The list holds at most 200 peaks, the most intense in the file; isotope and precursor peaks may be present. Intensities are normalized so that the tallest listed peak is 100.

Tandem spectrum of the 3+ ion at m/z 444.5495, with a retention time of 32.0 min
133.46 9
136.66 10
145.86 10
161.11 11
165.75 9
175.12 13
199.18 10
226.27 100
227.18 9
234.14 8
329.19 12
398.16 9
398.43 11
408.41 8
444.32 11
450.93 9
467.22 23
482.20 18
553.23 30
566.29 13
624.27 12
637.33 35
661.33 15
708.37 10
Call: HGSAEAAAAVYER (0.99)
Intensity explained: 38%
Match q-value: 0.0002
Organism: Chlamydomonas reinhardtii
Measured neutral mass: 1330.627 Da
Peak identities:
- 175.12: y_1
- 467.22: y_3
- 566.29: y_4
- 637.33: y_5
- 708.37: y_6
- 482.20: b_5
- 553.23: b_6
- 624.27: b_7

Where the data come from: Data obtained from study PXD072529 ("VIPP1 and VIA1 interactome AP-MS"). The study's record names Synechocystis sp. PCC 6803 and Chlamydomonas reinhardtii. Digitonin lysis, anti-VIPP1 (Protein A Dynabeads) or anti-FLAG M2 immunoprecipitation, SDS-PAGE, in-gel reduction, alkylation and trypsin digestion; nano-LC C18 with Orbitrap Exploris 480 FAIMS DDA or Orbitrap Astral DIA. Experimental condition: extract: co-immunoprecipitation eluate, in-gel trypsin digest. Digestion protease: trypsin. Fragmentation mode: HCD.